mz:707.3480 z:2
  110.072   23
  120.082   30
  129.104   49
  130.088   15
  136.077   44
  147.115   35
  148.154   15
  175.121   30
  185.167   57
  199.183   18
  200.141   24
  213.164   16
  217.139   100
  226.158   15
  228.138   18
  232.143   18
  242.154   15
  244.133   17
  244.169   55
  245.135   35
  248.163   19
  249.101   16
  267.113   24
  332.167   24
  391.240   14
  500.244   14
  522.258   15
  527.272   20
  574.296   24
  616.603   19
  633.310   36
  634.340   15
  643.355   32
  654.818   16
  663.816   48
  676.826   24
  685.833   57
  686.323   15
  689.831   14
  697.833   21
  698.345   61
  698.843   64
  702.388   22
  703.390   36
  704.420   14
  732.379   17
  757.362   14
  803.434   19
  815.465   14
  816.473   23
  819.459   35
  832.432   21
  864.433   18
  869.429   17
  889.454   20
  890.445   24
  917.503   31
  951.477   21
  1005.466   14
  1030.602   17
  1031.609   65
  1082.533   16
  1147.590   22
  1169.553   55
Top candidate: MISMSSGLETTEK [0.90]
Mods: none
Error: +20.3 ppm
Explained intensity: 29%
Bond coverage: 5 of 12
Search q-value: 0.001
Neutral mass: 1412.681 Da
Explained peaks: 147.115 [y1], 864.433 [y8], 951.477 [y9], 1169.553 [y11], 245.135 [b2], 332.167 [b3], 129.104 [y1-H2O], 130.088 [y1-NH3], 633.310 [y12-NH3(2+)], 217.139 [a2], 698.345 [prec-H2O(2+)], 698.843 [prec-H2O(2+) iso1]

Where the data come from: Proteolysis: trypsin. Peptides were fragmented with HCD and the spectra were recorded on Orbitrap Fusion.